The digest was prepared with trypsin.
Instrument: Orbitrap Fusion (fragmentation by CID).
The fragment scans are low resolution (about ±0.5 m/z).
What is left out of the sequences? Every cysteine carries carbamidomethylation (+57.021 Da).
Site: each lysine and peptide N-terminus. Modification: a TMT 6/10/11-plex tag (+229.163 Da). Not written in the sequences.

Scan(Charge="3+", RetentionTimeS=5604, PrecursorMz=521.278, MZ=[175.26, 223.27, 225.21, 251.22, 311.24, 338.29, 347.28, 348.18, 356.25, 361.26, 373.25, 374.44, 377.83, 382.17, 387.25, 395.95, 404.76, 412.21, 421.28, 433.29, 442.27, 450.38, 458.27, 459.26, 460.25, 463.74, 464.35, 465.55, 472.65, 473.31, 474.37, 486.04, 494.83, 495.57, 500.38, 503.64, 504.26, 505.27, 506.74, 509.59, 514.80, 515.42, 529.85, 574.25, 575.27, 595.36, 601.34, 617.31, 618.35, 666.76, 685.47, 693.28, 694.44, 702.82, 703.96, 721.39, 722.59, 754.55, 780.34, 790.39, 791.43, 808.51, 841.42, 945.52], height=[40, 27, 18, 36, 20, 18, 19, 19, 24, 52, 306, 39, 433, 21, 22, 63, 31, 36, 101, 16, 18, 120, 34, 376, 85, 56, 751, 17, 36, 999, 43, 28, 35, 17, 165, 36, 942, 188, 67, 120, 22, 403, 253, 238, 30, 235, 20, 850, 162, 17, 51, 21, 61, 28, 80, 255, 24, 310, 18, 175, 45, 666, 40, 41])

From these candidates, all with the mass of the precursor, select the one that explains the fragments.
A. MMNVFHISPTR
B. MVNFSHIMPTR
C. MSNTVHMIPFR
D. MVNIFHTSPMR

Candidate B, MVNFSHIMPTR. Ion types: b and y; matched: 8 for A, 20 for B, 7 for C and 8 for D.

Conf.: 0.99
Peak annotations: y1 at 175.26, y3-NH3 at 356.25, b1 at 361.26, y3 at 373.25, y3 iso1 at 374.44, y6++ at 377.83, b5++ at 404.76, y7++ at 421.28, b6-H2O++ at 464.35, b6++ at 473.31, y8++ at 494.83, y4 at 504.26, y4 iso1 at 505.27, precursor-H2O+++ at 515.42, b7++ at 529.85, b3 at 574.25, b3 iso1 at 575.27, b8++ at 595.36, y10++ at 601.34, y5 at 617.31, y5 iso1 at 618.35, b10++ at 694.44, b4 at 721.39, y6 at 754.55, b5-H2O at 790.39, b5 at 808.51, y7 at 841.42, b6 at 945.52